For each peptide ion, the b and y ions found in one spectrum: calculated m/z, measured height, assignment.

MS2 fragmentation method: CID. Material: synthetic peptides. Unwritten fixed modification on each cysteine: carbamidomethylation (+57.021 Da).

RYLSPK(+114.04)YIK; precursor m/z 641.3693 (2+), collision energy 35
260.197 150 y2
260.648 20 b4^2+
309.174 10 b5^2+
320.172 40 b2
333.203 10 y4^2+
381.729 30 y5^2+
423.260 220 y3
425.245 20 y6^2+
433.256 330 b3
481.787 40 y7^2+
511.775 220 b7^2+
520.288 999 b4
563.319 60 y8^2+
568.317 320 b8^2+
617.341 240 b5
665.398 40 y4
762.451 230 y5
849.483 100 y6
859.478 440 b6
962.567 130 y7
1022.542 559 b7
1125.630 90 y8
1135.626 809 b8

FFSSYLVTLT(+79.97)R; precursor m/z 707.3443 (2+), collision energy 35
295.144 220 b2
335.170 30 y5^2+
356.133 140 y2
382.176 140 b3
391.712 20 y6^2+
469.217 190 y3
560.276 150 y9^2+
570.265 999 y4
632.271 310 b5
633.810 200 y10^2+
669.333 829 y5
745.356 220 b6
782.417 689 y6
844.424 320 b7
945.481 410 y7
1032.513 170 y8
1058.556 120 b9
1119.545 839 y9
1239.570 20 b10
1266.613 10 y10

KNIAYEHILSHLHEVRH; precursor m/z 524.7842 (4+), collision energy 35
156.077 30 y1
226.454 30 y5^3+
270.648 50 y4^2+
312.178 20 y2
338.846 20 y8^3+
339.178 170 y5^2+
356.229 10 b3
395.720 90 y6^2+
411.246 90 y3
414.235 60 y10^3+
427.266 20 b4
428.719 160 b7^2+
436.235 10 b11^3+
459.921 210 y11^3+
464.249 30 y7^2+
473.930 20 b12^3+
485.261 80 b8^2+
502.936 30 y12^3+
507.765 70 y8^2+
540.289 140 y4
541.803 20 b9^2+
557.290 40 y13^3+
562.630 50 b14^3+
564.307 480 y9^2+
580.969 100 y14^3+
585.319 10 b10^2+
590.330 30 b5
618.664 170 y15^3+
620.849 170 y10^2+
647.687 70 b16^3+
653.849 270 b11^2+
656.678 999 y16^3+
677.348 110 y5
689.379 120 y11^2+
710.391 140 b12^2+
719.372 60 b6
753.900 50 y12^2+
778.920 10 b13^2+
790.432 20 y6
835.432 100 y13^2+
856.431 40 b7
870.950 260 y14^2+

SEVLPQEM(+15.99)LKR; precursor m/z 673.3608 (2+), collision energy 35
217.082 169 b2
316.150 338 b3
410.721 28 y6^2+
416.298 14 y3
429.234 98 b4
459.247 310 y7^2+
515.789 310 y8^2+
563.333 28 y4
565.324 267 y9^2+
629.845 98 y10^2+
692.376 28 y5
783.388 14 b7
820.435 28 y6
917.487 999 y7
1030.571 70 y8
1043.508 14 b9
1129.640 14 y9
1171.603 28 b10

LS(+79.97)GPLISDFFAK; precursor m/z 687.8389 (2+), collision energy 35
218.150 20 y2
281.090 40 b2
338.111 20 b3
357.676 20 y6^2+
365.218 100 y3
414.219 20 y7^2+
435.164 20 b4
470.761 20 y8^2+
512.287 140 y4
519.287 80 y9^2+
548.248 180 b5
627.314 120 y5
631.297 370 y11^2+
661.332 130 b6
714.346 999 y6
748.364 20 b7
827.430 210 y7
863.391 50 b8
940.514 30 y8
1010.459 10 b9
1037.567 70 y9
1094.588 90 y10
1157.528 20 b10
1228.565 20 b11

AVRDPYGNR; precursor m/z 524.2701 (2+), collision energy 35
175.119 50 y1
255.127 10 y4^2+
327.214 50 b3
346.183 20 y3
439.217 20 y7^2+
442.241 929 b4
509.247 20 y4
606.299 999 y5
702.357 40 b6
721.326 40 y6
759.378 20 b7
873.421 70 b8

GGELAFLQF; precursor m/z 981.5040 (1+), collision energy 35
357.177 20 b4
407.229 20 y3
428.214 50 b5
554.297 90 y4
575.282 380 b6
625.334 60 y5
688.366 999 b7
738.419 50 y6
816.425 949 b8
867.461 10 y7

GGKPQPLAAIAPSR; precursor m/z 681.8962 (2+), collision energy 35
243.145 30 b3
340.198 30 b4
359.204 90 y3
430.241 160 y4
448.272 30 y9^2+
468.257 120 b5
543.325 90 y5
560.827 220 y11^2+
565.309 10 b6
614.362 150 y6
624.875 150 y12^2+
653.385 20 y13^2+
685.399 20 y7
749.430 60 b8
798.483 40 y8
820.468 30 b9
895.536 999 y9
933.552 90 b10
1004.589 90 b11
1023.595 60 y10
1120.647 939 y11

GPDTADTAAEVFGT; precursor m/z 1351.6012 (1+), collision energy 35
442.193 20 b5
557.220 110 b6
658.268 120 b7
694.341 20 y7
729.305 110 b8
795.388 50 y8
800.342 130 b9
910.415 20 y9
929.385 330 b10
981.452 10 y10
1028.453 999 b11
1082.500 10 y11
1175.521 869 b12
1197.527 10 y12
1232.543 410 b13
1294.580 20 y13

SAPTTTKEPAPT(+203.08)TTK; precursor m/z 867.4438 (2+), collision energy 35
344.187 10 b7^2+
458.225 10 b5
541.280 30 b11^2+
559.272 50 b6
588.311 20 y9^2+
687.367 999 b7
739.883 20 y12^2+
743.867 70 b13^2+
788.409 30 y13^2+
816.410 180 b8
821.425 20 y6
823.928 20 y14^2+
913.463 20 b9
984.500 70 b10
1175.615 30 y9

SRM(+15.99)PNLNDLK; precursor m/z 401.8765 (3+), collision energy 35
130.602 52 y2^2+
147.113 121 y1
196.092 34 b3^2+
244.140 103 b2
245.137 69 y4^2+
260.197 792 y2
301.679 810 y5^2+
358.181 500 b6^2+
358.701 86 y6^2+
375.224 465 y3
391.176 293 b3
407.227 138 y7^2+
415.203 52 b7^2+
472.716 999 b8^2+
480.745 276 y8^2+
488.229 138 b4
489.267 740 y4
529.258 69 b9^2+
558.795 17 y9^2+
602.271 568 b5
715.356 52 b6
716.394 34 y6